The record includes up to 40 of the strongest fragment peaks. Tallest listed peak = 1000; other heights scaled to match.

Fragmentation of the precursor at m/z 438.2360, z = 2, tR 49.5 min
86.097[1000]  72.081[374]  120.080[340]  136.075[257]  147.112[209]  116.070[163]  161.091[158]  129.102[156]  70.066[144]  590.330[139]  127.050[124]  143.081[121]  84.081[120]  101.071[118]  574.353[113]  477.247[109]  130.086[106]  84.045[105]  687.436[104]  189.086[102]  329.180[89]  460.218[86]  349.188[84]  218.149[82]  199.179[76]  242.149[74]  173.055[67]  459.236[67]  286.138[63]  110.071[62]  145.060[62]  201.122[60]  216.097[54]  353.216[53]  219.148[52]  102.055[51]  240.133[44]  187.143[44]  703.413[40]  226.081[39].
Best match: GDLIQMAK (prob. 99%)
Calculated mass: 874.4582 Da; Share of listed intensity explained: 50%; Cleavages seen: 6 of 7; Protein: 14-3-3 domain-containing protein (ywhaq, A0A671YPV9); Species: Sparus aurata; Observed mass: 874.457 Da; Residues whose order the peaks leave open: G1-D2
Peak identities: 86.097 -> imm. L/I | 147.112 -> y1 | 129.102 -> y1-18 | 590.330 -> y5 | 84.081 -> imm. K-17 | 101.071 -> imm. Q | 477.247 -> y4 | 130.086 -> y1-17 | 84.045 -> imm. Q-17 | 460.218 -> y4-17 | 349.188 -> y3 | 218.149 -> y2 | 173.055 -> b2 | 459.236 -> y4-18 | 286.138 -> b3 | 145.060 -> a2 | 201.122 -> y2-17 | 703.413 -> y6

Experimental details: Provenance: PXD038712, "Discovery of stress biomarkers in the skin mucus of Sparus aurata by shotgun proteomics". Sample from Sparus aurata. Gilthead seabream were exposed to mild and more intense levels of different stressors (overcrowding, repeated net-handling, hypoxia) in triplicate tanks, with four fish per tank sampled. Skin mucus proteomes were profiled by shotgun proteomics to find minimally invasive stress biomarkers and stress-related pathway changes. Digestion: trypsin. Instrument of acquisition: Q Exactive.